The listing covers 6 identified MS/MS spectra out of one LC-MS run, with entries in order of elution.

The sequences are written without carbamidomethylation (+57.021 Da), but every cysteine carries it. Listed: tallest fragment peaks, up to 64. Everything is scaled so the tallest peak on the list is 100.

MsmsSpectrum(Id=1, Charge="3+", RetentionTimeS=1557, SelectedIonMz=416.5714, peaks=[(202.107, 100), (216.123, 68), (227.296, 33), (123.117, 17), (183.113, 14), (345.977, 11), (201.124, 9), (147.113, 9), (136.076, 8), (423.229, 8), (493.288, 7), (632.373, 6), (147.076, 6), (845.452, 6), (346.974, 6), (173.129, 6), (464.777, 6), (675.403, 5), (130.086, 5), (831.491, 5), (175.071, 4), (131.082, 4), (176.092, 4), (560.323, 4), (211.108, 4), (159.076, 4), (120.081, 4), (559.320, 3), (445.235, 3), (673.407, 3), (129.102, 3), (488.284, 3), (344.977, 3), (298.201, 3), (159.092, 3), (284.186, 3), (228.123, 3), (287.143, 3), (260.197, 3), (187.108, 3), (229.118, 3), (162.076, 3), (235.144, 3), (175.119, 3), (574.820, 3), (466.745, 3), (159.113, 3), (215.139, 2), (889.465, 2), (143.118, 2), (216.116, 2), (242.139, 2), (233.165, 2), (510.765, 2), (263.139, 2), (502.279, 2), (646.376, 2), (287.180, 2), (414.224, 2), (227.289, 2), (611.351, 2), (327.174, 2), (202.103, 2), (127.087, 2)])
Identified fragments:
129.102,y1-H2O
130.086,y1-NH3
136.076,immonium Y
147.113,y1
159.113,y3^2+
201.124,y4-NH3^2+
235.144,a2
260.197,y2
263.139,b2
464.777,y9^2+
493.288,y10^2+
574.820,y11^2+
675.403,y6
831.491,y8
Interpretation: VYGPGVEKTGLK
Match probability: 90%
Theoretical neutral mass: 1246.6921 Da
Protein: Filamin-C (FLNC, Q14315)
Residues: 769-780
Measured neutral mass: 1246.692 Da

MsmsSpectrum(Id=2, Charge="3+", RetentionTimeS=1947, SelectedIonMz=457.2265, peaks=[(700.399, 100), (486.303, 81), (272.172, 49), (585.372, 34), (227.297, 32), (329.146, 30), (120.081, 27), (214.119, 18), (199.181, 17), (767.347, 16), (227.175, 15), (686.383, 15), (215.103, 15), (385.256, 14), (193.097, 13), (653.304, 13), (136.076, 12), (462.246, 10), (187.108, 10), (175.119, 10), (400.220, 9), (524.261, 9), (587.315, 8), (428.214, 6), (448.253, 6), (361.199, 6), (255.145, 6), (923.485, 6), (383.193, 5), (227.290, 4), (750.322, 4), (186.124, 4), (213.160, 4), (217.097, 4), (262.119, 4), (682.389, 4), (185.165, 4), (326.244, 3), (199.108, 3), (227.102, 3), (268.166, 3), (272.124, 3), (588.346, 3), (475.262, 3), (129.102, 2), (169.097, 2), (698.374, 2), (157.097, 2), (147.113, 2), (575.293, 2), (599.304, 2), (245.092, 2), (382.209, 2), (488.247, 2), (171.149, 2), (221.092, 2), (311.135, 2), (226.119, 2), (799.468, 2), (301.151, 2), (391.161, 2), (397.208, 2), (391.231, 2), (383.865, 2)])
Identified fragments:
136.076,immonium Y
175.119,y1
193.097,a2
221.092,b2
383.865,y9^3+
462.246,y7^2+
575.293,y9^2+
599.304,y4
698.374,y5
923.485,y7
Interpretation: GYPEPQVTWHR
Match probability: 90%
Theoretical neutral mass: 1368.6575 Da
Protein: Myosin light chain kinase, smooth muscle (MYLK, Q15746)
Residues: 58-68
Measured neutral mass: 1368.658 Da
Probable second peptide in the scan: GGVDVTLPR, 2+, precursor 457.26. Ions: b3 214.119, y2 272.172, b4 329.146, y3 385.256, b5 428.214, y4 486.303, y5 585.372, y6 700.399, y7 799.468

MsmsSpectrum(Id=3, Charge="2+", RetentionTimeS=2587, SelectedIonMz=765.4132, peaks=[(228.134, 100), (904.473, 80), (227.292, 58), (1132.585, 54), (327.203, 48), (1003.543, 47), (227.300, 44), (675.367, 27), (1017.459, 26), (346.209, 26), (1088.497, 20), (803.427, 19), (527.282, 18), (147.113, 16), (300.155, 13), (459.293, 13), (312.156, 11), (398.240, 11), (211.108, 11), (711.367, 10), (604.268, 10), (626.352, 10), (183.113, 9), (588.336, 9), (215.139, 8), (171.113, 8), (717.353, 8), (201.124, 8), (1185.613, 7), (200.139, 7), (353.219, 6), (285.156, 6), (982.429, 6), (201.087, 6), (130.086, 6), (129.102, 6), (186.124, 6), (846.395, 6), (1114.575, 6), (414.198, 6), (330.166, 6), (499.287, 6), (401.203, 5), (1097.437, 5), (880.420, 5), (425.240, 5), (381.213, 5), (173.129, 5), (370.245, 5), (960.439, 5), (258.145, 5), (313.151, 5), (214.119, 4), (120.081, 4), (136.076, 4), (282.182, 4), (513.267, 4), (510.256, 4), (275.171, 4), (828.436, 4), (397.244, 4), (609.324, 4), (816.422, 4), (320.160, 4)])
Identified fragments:
129.102,y1-H2O
130.086,y1-NH3
147.113,y1
171.113,VA internal
173.129,VT-CO internal
183.113,VT-H2O internal
186.124,NV-CO internal
200.139,a2
201.087,AE internal
201.124,VT internal
211.108,b2-NH3
214.119,NV internal
228.134,b2
258.145,y2-NH3
275.171,y2
285.156,NVA internal
300.155,VAE internal
327.203,b3
346.209,y3
370.245,a4
381.213,b4-NH3
398.240,b4
401.203,AEVT internal
414.198,NVAE internal
459.293,y4
499.287,a5
510.256,b5-NH3
527.282,b5
588.336,y5
609.324,b6-NH3
626.352,b6
675.367,y6
803.427,y7
904.473,y8
1003.543,y9
1114.575,y10-H2O
1132.585,y10
1185.613,y11-H2O
Interpretation: LNVAEVTQSEIAQK
Match probability: 99%
Theoretical neutral mass: 1528.8097 Da
Protein: Alpha-parvin (PARVA, Q9NVD7)
Residues: 141-154
Measured neutral mass: 1528.812 Da
Probable second peptide in the scan: ELSLAGNELGDEGAR, 2+, precursor 765.87. Ions: b3 330.166, y6 604.268, y7 717.353, y8 846.395, y9 960.439, y10 1017.459, y11 1088.497

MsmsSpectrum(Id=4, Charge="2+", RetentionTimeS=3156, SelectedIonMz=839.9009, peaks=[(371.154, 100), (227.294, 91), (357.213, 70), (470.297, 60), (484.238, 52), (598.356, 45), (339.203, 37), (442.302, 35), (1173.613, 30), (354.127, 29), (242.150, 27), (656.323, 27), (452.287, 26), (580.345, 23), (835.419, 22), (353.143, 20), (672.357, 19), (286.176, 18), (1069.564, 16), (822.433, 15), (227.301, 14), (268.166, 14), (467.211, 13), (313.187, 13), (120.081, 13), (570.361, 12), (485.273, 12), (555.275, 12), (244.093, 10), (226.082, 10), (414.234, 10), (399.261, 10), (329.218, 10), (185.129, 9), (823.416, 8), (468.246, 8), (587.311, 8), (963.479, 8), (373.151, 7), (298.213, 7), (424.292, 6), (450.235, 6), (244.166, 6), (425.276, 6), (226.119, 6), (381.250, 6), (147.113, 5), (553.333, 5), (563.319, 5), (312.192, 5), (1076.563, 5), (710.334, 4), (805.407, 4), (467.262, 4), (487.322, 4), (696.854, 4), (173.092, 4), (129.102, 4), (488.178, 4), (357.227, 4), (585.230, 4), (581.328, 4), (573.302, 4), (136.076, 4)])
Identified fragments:
120.081,immonium F
129.102,y1-H2O
136.076,immonium Y
147.113,y1
226.082,b2-H2O
244.093,b2
244.166,y2
373.151,b3-H2O
488.178,b4-H2O
585.230,b5-H2O
587.311,y10^2+
672.357,y6
835.419,y7
963.479,y8
1076.563,y9
1173.613,y10
Interpretation: ENFDPLQYPETTPK
Match probability: 90%
Theoretical neutral mass: 1677.7886 Da
Protein: Inositol 1,4,5-triphosphate receptor associated 1 (IRAG1, Q9Y6F6)
Residues: 283-296
Measured neutral mass: 1677.787 Da

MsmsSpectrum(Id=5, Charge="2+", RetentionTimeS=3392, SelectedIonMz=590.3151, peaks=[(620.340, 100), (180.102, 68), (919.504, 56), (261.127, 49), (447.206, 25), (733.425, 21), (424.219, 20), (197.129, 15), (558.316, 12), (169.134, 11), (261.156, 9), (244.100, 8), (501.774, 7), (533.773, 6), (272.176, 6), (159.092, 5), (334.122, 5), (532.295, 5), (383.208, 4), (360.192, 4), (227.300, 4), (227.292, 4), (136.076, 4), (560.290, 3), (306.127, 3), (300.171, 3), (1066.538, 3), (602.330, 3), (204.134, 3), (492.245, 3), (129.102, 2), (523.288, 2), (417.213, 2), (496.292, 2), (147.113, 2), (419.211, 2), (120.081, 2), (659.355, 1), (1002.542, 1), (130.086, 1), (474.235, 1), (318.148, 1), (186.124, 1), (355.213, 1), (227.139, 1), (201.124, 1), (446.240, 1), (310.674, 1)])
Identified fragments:
129.102,y1-H2O
130.086,y1-NH3
136.076,immonium Y
147.113,y1
159.092,immonium W
186.124,y2-H2O
197.129,b2-CH4SO
204.134,y2
261.127,b2
261.156,y3
272.176,WI-CO internal
300.171,WI internal
306.127,M[+15.9949]W-CO internal
310.674,y6^2+
334.122,M[+15.9949]W internal
360.192,PVY internal
383.208,b3-CH4SO
417.213,PVYG internal
419.211,a3
424.219,y4
447.206,b3
474.235,PVYGG internal
496.292,b4-CH4SO
501.774,y9-CH4SO^2+
523.288,y5
532.295,a4
533.773,y9^2+
558.316,parent-CH4SO^2+
560.290,b4
620.340,y6
733.425,y7
919.504,y8
1002.542,y9-CH4SO
1066.538,y9
Interpretation: LM[+15.9949]WIPVYGGK
Match probability: 99%
Theoretical neutral mass: 1178.6158 Da
Protein: Collagen alpha-1(XIV) chain (COL14A1, Q05707)
Residues: 656-665
Measured neutral mass: 1178.616 Da

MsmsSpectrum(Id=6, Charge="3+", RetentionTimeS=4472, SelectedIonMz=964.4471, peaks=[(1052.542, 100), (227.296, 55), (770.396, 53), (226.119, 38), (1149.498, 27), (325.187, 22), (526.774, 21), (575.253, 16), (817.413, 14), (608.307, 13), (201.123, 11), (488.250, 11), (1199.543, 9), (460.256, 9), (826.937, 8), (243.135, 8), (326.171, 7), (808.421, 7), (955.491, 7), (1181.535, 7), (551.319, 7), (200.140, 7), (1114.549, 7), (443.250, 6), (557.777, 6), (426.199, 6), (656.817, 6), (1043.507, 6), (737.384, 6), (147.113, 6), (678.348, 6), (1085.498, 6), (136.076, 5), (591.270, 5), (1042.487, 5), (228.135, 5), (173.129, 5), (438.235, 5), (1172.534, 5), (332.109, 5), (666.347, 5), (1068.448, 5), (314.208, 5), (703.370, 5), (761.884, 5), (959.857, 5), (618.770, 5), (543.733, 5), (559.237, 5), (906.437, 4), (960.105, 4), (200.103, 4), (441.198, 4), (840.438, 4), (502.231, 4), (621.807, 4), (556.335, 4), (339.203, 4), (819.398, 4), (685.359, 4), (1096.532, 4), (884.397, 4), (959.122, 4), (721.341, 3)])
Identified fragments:
147.113,y1
200.140,a2
228.135,b2
426.199,b4-H2O
559.237,b5
575.253,y9^2+
618.770,y10^2+
884.397,b8
1068.448,b10-H2O
1085.498,y9-CH4SO
1149.498,y9
1172.534,y10-CH4SO
1181.535,b11-H2O
1199.543,b11
Interpretation: QVSEDPDIDSLLETLSPEEM[+15.9949]EELEK
Match probability: 90%
Theoretical neutral mass: 2890.3165 Da
Protein: Leiomodin-1 (LMOD1, P29536)
Residues: 10-34
Measured neutral mass: 2890.319 Da

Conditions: Sample from Homo sapiens. Proteolytic enzyme: trypsin. Note that the data were acquired on Orbitrap Exploris 480 with HCD fragmentation.